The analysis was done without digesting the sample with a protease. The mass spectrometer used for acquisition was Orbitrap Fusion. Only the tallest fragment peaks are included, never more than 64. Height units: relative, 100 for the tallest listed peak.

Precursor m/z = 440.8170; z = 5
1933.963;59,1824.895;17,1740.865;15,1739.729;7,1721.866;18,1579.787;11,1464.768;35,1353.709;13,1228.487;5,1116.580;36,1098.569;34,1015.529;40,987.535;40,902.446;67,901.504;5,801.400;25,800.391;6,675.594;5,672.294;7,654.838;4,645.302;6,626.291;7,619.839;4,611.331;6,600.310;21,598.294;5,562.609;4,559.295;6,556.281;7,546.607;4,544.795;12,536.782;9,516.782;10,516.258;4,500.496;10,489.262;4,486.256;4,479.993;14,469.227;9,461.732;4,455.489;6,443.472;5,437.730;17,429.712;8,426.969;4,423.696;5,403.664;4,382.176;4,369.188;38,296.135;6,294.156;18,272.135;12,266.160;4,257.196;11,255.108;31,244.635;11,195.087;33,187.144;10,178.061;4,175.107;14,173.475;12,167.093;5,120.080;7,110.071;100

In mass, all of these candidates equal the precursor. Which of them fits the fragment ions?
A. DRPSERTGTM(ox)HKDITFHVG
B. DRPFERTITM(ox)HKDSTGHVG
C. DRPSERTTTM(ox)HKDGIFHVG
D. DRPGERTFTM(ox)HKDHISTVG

B, i.e. DRPFERTITM(ox)HKDSTGHVG.

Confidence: 99%
Assigned peaks:
Imm-H	110.07
Imm-F	120.08
internal GH-CO	167.09
y2+	175.11
internal GH	195.09
b2-NH3+	255.11
internal HK	266.16
b2+	272.14
y3-H2O+	294.16
internal TGH	296.14
b3+	369.19
y9++	469.23
b4+	516.26
b5+	645.30
y7+	672.29
y8+	800.39
b6+	801.40
b7+	902.45
a8+	987.54
b8+	1015.53
b9-H2O+	1098.57
b9+	1116.58
b12-CH4SO+	1464.77
b13-CH4SO+	1579.79
b16-CH4SO+	1824.90